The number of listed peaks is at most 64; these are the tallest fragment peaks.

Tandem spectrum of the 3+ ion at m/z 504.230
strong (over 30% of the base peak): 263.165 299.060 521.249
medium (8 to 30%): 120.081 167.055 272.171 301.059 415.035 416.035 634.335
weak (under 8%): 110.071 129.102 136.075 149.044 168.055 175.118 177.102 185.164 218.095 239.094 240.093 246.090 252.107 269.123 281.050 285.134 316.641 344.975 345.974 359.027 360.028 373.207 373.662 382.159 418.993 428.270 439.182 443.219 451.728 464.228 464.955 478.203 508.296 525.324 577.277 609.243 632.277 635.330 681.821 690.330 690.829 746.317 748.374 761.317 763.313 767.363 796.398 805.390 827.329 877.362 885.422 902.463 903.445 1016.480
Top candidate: MPEHNPGNLGGTMR, 90%
Modified residues: none
Molecular formula: C61H99N21O20S2
Calculated mass: 1509.6817 Da
Explained intensity: 30%
Backbone bonds with an ion: 10 of 13
Protein match: CTP synthase 2 (CTPS2, Q9NRF8)
Protein positions: 436-449
Residues the ladder does not order: P2-E3, G11-M13
Peak assignments:
imm. H	110.07
y1	175.12
internal NPG	269.12
b7(2+)	382.16
b8(2+)	439.18
y9-17(2+)	443.22
y9(2+)	451.73
y4	464.23
internal PEHN	478.20
y5	521.25
y11(2+)	577.28
b5	609.24
internal PEHNPG	632.28
y6	634.34
y13-17(2+)	681.82
y13(2+)	690.33
y13(2+) 13C	690.83
y7	748.37
b7	763.31
y8	805.39
b8	877.36
y9-17	885.42
y9	902.46
y10	1016.48

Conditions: Organism of origin: Homo sapiens. Fragmented using HCD.